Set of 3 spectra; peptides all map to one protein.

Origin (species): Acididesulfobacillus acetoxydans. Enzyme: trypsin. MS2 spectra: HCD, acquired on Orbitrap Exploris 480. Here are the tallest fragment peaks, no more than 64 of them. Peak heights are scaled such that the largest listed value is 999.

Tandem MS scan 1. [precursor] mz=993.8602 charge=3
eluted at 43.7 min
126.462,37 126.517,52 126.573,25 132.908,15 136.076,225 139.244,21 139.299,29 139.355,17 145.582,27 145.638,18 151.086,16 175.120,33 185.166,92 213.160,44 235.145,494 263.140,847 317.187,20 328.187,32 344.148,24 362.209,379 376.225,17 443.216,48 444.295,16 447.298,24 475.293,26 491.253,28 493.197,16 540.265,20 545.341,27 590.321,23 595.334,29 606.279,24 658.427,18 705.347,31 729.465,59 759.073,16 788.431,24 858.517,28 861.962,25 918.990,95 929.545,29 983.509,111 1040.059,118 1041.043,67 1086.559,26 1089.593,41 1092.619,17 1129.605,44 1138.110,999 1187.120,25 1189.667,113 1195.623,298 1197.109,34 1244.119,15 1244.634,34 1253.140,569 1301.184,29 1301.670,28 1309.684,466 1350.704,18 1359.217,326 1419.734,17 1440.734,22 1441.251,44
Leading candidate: VYVIDDPVLENFRTEPYAEAITGLVR (confidence 99%)
Peak identities:
mz,ion
136.08,imm(Y)
175.12,y1
185.17,internal VI-CO
213.16,internal VI
235.15,a2
263.14,b2
328.19,internal VID
344.15,internal IDD
362.21,b3
376.23,internal YVI
443.22,internal VIDD
444.30,y4
447.30,a4
475.29,b4
491.25,internal YVID
545.34,y5
590.32,b5
595.33,y11 2+
658.43,y6
705.35,b6
729.47,y7
788.43,y14 2+
858.52,y8
861.96,y15 2+
918.99,y16 2+
929.55,y9
983.51,y17 2+
1040.06,y18 2+
1089.59,y19 2+
1092.62,y10
1129.61,y20-NH3 2+
1138.11,y20 2+
1187.12,y21-NH3 2+
1189.67,y11
1195.62,y21 2+
1244.63,y22-NH3 2+
1253.14,y22 2+
1301.18,y23-NH3 2+
1301.67,y12-NH3
1309.68,y23 2+
1350.70,y24-NH3 2+
1359.22,y24 2+
1440.73,y25 2+

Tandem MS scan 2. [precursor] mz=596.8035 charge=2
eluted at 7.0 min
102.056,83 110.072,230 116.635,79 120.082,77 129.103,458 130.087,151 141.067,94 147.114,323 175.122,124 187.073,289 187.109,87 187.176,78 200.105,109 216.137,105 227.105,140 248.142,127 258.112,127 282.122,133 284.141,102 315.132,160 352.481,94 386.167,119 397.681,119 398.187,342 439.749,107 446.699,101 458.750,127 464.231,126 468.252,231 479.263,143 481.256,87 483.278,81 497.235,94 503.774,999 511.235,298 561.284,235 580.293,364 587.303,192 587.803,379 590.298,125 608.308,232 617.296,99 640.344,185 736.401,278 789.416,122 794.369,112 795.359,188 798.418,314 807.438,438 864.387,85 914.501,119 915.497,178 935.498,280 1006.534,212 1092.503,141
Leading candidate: ADAGAAKEFNAK (confidence 99%)
Peak identities:
mz,ion
102.06,imm(E)
120.08,imm(F)
129.10,y1-H2O
130.09,y1-NH3
147.11,y1
187.07,b2
200.11,internal AGA
258.11,b3
315.13,b4
386.17,b5
468.25,y9 2+
479.26,y4
503.77,y10 2+
561.28,y11 2+
587.80,p-H2O 2+
590.30,y5-H2O
608.31,y5
736.40,y6
807.44,y7
935.50,y9
1006.53,y10

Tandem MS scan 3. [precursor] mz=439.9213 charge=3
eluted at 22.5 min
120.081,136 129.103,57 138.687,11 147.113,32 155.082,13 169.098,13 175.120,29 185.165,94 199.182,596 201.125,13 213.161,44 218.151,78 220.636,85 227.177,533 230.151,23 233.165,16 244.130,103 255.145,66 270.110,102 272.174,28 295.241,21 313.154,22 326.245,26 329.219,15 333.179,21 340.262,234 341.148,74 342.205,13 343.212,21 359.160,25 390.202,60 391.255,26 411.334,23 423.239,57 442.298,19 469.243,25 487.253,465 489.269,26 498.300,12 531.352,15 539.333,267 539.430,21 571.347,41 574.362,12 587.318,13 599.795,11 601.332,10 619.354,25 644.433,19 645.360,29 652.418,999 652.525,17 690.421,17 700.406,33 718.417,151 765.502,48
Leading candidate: TKVLEFIPGDAK (confidence 99%)
Peak identities:
mz,ion
120.08,imm(F)
129.10,y1-H2O
147.11,y1
201.13,y2-NH3
218.15,y2
230.15,b2
244.13,y5 2+
270.11,internal PGD
329.22,b3
333.18,y3
341.15,internal PGDA
342.21,internal VLE
390.20,y4
469.24,y5-H2O
487.25,y5
489.27,internal VLEF
571.35,b5
690.42,a6
700.41,b6-H2O
718.42,b6
Likely co-fragmented peptide: LILVPAPR/2 at m/z 439.80, with y1 175.12, b2 227.18, y2 272.17, b3 340.26, y3 343.21, y5 539.33, y6 652.42, y7 765.50

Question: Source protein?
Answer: Electron transfer flavoprotein subunit alpha (DEACI_2542, A0A8S0WGG4).

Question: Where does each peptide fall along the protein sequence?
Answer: ADAGAAKEFNAK (68-79), VYVIDDPVLENFRTEPYAEAITGLVR (166-191), TKVLEFIPGDAK (296-307).

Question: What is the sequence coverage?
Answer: 11% of the protein: 50 of 439 residues.